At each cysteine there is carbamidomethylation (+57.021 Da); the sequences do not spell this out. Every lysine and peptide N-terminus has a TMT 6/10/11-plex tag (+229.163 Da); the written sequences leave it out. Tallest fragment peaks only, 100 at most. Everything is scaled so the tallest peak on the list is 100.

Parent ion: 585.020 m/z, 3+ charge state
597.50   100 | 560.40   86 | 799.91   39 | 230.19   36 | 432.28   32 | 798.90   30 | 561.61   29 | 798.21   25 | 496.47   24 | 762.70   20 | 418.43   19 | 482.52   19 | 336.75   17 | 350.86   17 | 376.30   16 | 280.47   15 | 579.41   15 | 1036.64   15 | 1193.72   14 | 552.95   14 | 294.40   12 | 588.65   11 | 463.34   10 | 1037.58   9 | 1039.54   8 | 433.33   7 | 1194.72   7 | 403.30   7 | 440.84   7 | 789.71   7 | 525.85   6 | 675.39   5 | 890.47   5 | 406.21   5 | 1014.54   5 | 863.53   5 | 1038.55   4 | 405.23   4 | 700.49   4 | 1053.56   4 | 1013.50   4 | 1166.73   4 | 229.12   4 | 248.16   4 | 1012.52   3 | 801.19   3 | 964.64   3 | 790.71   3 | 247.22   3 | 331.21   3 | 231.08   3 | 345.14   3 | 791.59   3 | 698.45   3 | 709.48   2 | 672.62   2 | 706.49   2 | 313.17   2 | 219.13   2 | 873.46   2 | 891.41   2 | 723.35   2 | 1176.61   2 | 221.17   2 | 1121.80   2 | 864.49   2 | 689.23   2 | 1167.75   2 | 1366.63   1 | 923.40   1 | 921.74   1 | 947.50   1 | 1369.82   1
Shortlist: {"KLYQSDPSK": "99%"}
Formula: C71[13C]12H136N15[15N]3O22 | Share of listed intensity explained: 51% | Cleavages seen: 8 of 8 | Protein: Alpha-mannosidase 2 (Man2a1, P27046) | Position in protein: 611-619 | Protein's organism: Mus musculus
Assigned peaks:
mz,ion
294.40,b1^2
350.86,b2^2
376.30,y1
432.28,b3^2
463.34,y2
496.47,b4^2
560.40,y3
579.41,p-H2O^3
588.65,b6-H2O^2
597.50,b6^2
672.62,a2
675.39,y4
700.49,b2
863.53,b3
864.49,b3 13C
890.47,y6
891.41,y6 13C
1036.64,y7-NH3
1037.58,y7-NH3 13C
1053.56,y7
1166.73,y8
1167.75,y8 13C
1193.72,b6
1194.72,b6 13C

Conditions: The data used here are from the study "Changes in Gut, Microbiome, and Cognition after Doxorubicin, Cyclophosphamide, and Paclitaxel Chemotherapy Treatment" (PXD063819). Sampled organism(s): Mus musculus. Digestion of the proteins employed trypsin. MS instrument: Orbitrap Eclipse. Fragment m/z values are accurate only to about 0.5.